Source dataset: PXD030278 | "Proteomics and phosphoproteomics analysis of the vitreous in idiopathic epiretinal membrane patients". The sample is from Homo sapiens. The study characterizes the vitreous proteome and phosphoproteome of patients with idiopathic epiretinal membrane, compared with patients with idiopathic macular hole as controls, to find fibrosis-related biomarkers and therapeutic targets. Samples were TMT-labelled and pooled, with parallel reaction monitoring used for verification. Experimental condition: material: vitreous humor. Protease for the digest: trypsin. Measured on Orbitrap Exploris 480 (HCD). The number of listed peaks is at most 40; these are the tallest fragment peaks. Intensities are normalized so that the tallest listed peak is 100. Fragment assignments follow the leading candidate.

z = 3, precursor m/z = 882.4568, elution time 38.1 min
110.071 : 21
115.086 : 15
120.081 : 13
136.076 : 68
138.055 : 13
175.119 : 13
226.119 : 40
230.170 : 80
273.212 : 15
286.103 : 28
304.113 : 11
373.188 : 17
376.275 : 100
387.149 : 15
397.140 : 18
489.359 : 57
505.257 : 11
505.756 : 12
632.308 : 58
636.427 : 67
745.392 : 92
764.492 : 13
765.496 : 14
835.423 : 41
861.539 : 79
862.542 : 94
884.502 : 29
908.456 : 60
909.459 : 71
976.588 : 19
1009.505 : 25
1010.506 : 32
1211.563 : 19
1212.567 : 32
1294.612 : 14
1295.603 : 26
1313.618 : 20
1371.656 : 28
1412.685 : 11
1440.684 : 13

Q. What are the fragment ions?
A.
376.275  y1 +K(+229.16)
489.359  y2 +I
636.427  y3 +F
764.492  y4 +Q
861.539  y5 +P
632.308  b4
745.392  b5 +L
908.456  b6 +Y
1009.505  b7 +T
1211.563  b9 +SD
226.119  PQ internal
286.103  TSD-H2O internal
304.113  TSD internal
373.188  PQF internal
120.081  immonium F
136.076  immonium Y
230.170  tag ion
1010.506  b7 isotope

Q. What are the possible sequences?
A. (+229.16)-GESELYTSDTVMQNPQFIK(+229.16)
Match confidence: 99%

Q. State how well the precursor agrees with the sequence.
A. The calculated m/z is 882.4559, so the error is +1.0 ppm.

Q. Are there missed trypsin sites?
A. None were missed.

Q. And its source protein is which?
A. Semaphorin-7A (SEMA7A, O75326), residues 208 to 226.